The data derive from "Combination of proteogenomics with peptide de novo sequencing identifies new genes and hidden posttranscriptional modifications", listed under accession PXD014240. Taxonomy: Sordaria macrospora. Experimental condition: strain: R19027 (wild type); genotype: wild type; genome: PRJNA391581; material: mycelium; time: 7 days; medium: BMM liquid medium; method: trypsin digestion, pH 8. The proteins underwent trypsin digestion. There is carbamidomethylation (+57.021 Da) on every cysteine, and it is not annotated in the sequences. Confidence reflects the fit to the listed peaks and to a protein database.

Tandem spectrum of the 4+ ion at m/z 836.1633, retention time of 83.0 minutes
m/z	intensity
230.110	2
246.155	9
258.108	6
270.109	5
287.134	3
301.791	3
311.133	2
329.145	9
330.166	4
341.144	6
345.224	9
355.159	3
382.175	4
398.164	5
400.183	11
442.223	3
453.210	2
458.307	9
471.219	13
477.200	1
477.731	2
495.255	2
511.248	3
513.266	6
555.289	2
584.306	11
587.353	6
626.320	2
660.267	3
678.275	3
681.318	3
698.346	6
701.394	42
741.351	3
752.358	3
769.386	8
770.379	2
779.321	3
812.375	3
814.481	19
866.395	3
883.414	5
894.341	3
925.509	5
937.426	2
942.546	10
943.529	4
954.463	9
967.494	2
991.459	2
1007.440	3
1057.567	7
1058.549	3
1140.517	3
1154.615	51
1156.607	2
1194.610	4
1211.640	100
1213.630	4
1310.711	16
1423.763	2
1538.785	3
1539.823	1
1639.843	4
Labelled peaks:
y11: 1211.640
y10: 1154.615
y6: 701.394
y7: 814.481
y12: 1310.711
b6: 471.219
b7: 584.306
b5: 400.183
y8: 942.546
y4: 458.307
b4: 329.145
y3: 345.224
b11: 954.463
y2: 246.155
b9: 769.386
y9: 1057.567
y5: 587.353
internal AAD: 258.108
b8: 698.346
internal PDQ: 341.144
internal GPD: 270.109
y8-NH3: 925.509
b10: 883.414
internal GPDQ: 398.164
y15: 1639.843
internal ITD: 330.166
y23^2+: 1194.610
b5-H2O: 382.175
b13: 1140.517
b8-NH3: 681.318
b9-NH3: 752.358
b10-NH3: 866.395
b4-H2O: 311.133
b11-NH3: 937.426
b6-H2O: 453.210
y13: 1423.763
internal M[Oxidation]ITD: 477.200
Leading candidate: AAADAALNANAADTGGSM[Oxidation]ITDIVGPDQINEIVAR
Confidence in the match: 99%
Modifications: oxidation on M18 | Calculated mass: 3340.6205 Da | Mass error: +1.1 ppm | Bonds covered: 22 of 33 | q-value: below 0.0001 | Protein: Clp R domain-containing protein (SMACR_08097, A0A8S8ZQW4) | Location: 540-573 | Measured neutral mass: 3340.624 Da